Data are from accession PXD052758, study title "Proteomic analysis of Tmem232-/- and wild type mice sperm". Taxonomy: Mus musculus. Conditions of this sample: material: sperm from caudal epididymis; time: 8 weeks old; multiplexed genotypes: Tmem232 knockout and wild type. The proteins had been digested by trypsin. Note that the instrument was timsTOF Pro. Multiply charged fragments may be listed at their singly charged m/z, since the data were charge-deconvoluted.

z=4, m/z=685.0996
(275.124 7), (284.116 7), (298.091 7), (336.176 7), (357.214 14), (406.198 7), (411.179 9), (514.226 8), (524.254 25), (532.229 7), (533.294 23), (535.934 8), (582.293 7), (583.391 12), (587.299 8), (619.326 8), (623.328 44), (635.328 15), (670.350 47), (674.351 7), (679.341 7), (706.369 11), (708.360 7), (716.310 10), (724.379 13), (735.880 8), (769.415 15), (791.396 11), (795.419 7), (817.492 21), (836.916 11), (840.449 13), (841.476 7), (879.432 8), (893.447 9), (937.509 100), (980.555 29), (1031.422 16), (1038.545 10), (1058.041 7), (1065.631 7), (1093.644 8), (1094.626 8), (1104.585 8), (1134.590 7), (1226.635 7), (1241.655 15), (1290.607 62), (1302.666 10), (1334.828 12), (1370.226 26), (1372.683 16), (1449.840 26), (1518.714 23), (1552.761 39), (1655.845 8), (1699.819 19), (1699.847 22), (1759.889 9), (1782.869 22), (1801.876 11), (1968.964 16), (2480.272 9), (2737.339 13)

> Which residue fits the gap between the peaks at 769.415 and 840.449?
The match is alanine (A): gap 71.034, residue mass 71.037.

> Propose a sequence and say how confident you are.
HC[Carbamidomethyl]LLVTLASHHPADFTPAVHASLDK
Chance of being right: 99%

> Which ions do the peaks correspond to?
* 275.12 = internal-HH
* 298.09 = b2
* 357.21 = y3-18
* 411.18 = b3
* 524.25 = b4
* 533.29 = y5
* 535.93 = y15^3
* 623.33 = b5
* 635.33 = b11^2
* 670.35 = y6
* 706.37 = b6-18
* 724.38 = b6
* 769.42 = y7
* 840.45 = y8
* 937.51 = y9
* 1038.55 = y10
* 1058.04 = y20^2
* 1552.76 = b14
* 1699.85 = b15
* 1782.87 = b16-18
* 1968.96 = b18

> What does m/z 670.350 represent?
m/z: 670.350 | Ion: y6 | Description: the last 6 residues (HASLDK), charge 1+

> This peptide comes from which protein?
Hemoglobin subunit alpha (Hba, P01942), residues 104 to 128; number of other genes with the same peptide: 5.

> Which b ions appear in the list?
b2, b3, b4, b5, b6, b11, b14, b15 and b18.